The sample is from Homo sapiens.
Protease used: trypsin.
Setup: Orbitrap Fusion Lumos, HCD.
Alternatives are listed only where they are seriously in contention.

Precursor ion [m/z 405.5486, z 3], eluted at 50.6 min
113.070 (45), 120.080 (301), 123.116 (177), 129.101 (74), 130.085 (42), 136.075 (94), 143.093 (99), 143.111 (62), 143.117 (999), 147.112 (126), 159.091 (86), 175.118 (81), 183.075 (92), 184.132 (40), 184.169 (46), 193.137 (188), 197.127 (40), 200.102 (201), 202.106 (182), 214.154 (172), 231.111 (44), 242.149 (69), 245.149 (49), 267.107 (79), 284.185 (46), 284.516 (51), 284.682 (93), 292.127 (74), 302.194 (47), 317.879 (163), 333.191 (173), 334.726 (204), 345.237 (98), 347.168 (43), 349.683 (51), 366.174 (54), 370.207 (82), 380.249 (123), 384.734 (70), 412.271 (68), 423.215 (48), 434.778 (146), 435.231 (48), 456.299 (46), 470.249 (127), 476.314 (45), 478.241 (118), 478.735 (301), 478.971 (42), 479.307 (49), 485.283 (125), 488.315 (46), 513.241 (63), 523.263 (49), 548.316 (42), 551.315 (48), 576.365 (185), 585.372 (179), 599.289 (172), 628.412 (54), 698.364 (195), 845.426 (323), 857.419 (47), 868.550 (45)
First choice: [+57.0215]-LAQFVEHWK (0.70)
Annotated peaks:
143.117: a1
845.426: y6
478.735: y7-NH3++
120.080: Imm-F
200.102: int(AQ)
698.364: y5
333.191: y2
599.289: y4
214.154: a2
470.249: y3
147.112: y1
478.241: y7-H2O++
159.091: Imm-W
370.207: b3
267.107: int(EH)
129.101: y1-H2O
242.149: b2
513.241: int(FVEH)
366.174: int(VEH)
349.683: y5++
423.215: y6++
347.168: int(AQF)
130.085: y1-NH3